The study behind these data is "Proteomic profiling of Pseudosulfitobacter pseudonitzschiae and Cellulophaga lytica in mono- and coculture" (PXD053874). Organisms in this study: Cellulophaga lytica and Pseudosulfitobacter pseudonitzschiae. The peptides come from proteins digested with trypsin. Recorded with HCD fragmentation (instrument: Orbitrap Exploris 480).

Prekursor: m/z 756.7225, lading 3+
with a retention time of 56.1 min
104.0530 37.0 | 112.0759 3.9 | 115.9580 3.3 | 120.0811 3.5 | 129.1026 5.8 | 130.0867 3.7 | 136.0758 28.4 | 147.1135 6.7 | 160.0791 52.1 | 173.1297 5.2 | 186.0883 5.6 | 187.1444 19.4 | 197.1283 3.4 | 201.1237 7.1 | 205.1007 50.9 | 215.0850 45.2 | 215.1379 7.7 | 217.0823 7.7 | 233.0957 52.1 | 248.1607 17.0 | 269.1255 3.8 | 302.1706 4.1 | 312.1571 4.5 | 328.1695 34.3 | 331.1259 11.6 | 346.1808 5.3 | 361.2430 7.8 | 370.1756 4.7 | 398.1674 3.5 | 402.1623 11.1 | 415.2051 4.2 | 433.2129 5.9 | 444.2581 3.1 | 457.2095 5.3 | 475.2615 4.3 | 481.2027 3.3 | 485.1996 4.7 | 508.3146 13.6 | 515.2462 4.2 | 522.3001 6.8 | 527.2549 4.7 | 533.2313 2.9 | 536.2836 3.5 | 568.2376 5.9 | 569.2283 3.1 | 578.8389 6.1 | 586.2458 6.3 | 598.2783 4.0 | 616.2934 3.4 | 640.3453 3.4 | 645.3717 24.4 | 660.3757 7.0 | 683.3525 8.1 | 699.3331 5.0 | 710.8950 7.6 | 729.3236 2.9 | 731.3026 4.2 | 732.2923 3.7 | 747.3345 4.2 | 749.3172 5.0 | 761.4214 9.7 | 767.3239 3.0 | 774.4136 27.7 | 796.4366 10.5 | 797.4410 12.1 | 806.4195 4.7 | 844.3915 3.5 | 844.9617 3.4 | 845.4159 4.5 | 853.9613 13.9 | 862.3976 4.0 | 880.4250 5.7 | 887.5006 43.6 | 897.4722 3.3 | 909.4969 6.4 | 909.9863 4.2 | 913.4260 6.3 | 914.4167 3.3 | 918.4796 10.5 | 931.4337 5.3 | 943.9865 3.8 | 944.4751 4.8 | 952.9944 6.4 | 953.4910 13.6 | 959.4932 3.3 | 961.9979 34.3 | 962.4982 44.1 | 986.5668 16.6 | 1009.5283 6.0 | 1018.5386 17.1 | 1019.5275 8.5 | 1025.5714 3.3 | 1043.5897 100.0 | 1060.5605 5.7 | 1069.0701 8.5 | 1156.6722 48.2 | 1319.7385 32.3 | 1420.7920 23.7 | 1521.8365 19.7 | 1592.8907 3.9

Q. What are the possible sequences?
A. MTLSENATTYLGVLEHFLTK [good, 90%]

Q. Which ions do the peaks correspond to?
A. 147.11 -> y1, 248.16 -> y2, 361.24 -> y3, 508.31 -> y4, 645.37 -> y5, 774.41 -> y6, 887.50 -> y7, 444.26 -> y7++, 986.57 -> y8, 1043.59 -> y9, 522.30 -> y9++, 1156.67 -> y10, 578.84 -> y10++, 1319.74 -> y11, 660.38 -> y11++, 1420.79 -> y12, 710.90 -> y12++, 1521.84 -> y13, 761.42 -> y13++, 1592.89 -> y14, 853.96 -> y15++, 918.48 -> y16++, 962.00 -> y17++, 1018.54 -> y18++, 1069.07 -> y19++, 233.10 -> b2, 346.18 -> b3, 433.21 -> b4, 747.33 -> b7, 129.10 -> y1-H2O, 130.09 -> y1-NH3, 1025.57 -> y9-H2O, 844.96 -> y15-H2O++, 952.99 -> y17-H2O++, 953.49 -> y17-NH3++, 1009.53 -> y18-H2O++, 1060.56 -> y19-NH3++, 215.09 -> b2-H2O, 328.17 -> b3-H2O, 415.21 -> b4-H2O, 729.32 -> b7-H2O, 931.43 -> b9-H2O, 205.10 -> a2, 173.13 -> int(LS-CO), 186.09 -> int(NA), 187.14 -> int(TL-CO), 197.13 -> int(TL-H2O), 201.12 -> int(LS), 215.14 -> int(TL), 217.08 -> int(SE), 302.17 -> int(TLS), 331.13 -> int(SEN), 402.16 -> int(SENA), 104.05 -> imm(M), 120.08 -> imm(F), 136.08 -> imm(Y), 962.50 -> y17++ isotope

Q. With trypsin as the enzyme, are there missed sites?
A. No missed sites.

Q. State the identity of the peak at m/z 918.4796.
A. The annotation at m/z 918.4796 is y16++, which stands for the last 16 residues (ENATTYLGVLEHFLTK), charge 2+.

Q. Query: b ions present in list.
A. b2, b3, b4 and b7.